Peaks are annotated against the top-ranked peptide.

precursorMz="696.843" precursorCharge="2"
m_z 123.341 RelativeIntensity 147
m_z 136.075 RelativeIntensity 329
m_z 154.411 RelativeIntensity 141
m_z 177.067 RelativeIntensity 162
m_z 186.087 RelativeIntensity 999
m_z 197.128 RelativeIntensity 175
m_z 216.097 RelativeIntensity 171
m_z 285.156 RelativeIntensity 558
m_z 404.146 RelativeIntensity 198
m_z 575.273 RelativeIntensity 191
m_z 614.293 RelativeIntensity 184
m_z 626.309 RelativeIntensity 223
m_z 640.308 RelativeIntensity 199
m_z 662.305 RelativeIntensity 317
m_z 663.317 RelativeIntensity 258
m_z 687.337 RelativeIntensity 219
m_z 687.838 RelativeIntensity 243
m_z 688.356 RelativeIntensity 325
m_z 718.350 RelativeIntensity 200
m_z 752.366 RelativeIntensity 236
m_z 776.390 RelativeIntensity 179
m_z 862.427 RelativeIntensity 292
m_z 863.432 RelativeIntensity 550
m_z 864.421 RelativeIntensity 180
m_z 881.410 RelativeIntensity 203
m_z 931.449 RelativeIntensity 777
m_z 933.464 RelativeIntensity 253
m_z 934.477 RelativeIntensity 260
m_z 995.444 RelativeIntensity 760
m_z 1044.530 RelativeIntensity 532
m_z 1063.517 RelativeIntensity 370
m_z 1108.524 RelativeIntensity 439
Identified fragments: 186.087 = b2; 285.156 = b3; 687.838 = precursor-18(2+); 752.366 = y6; 881.410 = y7; 931.449 = y8-64; 995.444 = y8; 1044.530 = y9-64; 1108.524 = y9
Top candidate: ANVINEIM[Oxidation]STER
Match confidence: strong
Modifications: oxidation on M8 | Intensity explained: 46% | Species: Rattus norvegicus | Stretches of unproven order: A1-N2, I7-R12

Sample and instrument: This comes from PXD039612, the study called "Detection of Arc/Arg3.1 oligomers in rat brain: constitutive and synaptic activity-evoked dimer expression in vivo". Organism: Rattus norvegicus. Digestion protease: trypsin. Instrument and fragmentation method: Orbitrap Exploris 480, HCD.